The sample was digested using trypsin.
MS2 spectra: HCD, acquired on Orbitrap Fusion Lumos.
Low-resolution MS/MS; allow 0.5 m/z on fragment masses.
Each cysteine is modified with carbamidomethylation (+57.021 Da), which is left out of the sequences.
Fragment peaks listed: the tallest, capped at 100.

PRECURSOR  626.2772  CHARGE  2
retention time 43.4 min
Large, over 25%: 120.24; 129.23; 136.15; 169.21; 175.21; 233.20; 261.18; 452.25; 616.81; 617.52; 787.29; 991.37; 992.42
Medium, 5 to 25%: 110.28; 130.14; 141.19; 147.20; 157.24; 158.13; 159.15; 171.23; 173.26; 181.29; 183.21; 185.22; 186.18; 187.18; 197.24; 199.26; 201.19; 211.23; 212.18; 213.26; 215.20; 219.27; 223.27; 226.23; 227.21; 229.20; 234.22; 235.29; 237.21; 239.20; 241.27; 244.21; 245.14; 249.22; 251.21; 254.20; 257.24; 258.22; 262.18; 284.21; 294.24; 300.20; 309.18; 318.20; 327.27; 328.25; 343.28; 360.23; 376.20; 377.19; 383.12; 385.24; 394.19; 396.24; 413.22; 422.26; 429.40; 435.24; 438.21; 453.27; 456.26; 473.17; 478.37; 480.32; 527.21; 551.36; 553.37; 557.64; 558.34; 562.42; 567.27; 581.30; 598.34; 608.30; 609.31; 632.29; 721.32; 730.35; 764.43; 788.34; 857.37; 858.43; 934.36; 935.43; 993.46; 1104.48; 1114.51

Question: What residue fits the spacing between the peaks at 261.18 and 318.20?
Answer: The distance between the peaks is 57.02, which fits the residue mass of glycine (G), 57.02.

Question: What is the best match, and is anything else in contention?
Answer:
- M(ox)LGFGYDW(kyn)SR (90%)

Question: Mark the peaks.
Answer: y1 (175.21), y2 (262.18), y3 (452.25), y4 (567.27), y5 (730.35), y6 (787.29), y6++ (394.19), y7 (934.36), y8 (991.37), y9 (1104.48), b2 (261.18), b3 (318.20), y1-NH3 (158.13), y2-H2O (244.21), y3-NH3 (435.24), b3-H2O (300.20), a2 (233.20), precursor-H2O++ (617.52), imm F (120.24), imm Y (136.15), y3 M+1 (453.27), y6 M+1 (788.34), y7 M+1 (935.43), y8 M+1 (992.42)